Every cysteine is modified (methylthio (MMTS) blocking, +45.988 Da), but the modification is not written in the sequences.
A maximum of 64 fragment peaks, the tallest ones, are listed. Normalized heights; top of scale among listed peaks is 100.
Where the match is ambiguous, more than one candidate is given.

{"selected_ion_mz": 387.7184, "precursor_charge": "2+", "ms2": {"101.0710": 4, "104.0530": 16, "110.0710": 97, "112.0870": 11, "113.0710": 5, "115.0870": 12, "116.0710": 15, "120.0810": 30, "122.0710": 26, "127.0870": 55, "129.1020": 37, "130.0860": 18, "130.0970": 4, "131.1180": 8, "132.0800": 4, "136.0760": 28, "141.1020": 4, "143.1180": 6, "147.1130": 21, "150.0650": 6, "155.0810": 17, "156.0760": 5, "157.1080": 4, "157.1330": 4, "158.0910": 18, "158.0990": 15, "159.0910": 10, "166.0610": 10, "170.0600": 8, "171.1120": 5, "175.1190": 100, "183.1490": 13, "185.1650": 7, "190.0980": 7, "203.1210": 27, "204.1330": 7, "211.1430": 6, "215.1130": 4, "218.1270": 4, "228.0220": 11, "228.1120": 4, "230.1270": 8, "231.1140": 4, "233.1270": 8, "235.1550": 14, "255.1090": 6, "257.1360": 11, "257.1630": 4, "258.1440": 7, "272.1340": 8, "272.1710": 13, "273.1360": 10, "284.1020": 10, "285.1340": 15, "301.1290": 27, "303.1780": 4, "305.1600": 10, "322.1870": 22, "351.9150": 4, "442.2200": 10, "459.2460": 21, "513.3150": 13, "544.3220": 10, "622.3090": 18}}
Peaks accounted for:
mz,ion
175.1190,y1
544.3220,y5
231.1140,b2
157.1080,y1-18
158.0910,y1-17
272.1340,y2-17
203.1210,a2
104.0530,imm(M)
112.0870,imm(R-17)
Candidate peptides:
1) MVAAINR	60%
Measured neutral mass: 773.422 Da

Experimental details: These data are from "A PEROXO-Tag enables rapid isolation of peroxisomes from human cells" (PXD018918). Sample source (organism): Homo sapiens. Sample conditions: strain: HEK293T; material: whole-cell lysate; extract: none (whole-cell digest); pool: Control-PEROXO and HA-PEROXO cells combined, high pH fractionated. Digestion protease: trypsin. Recorded on Q Exactive HF-X.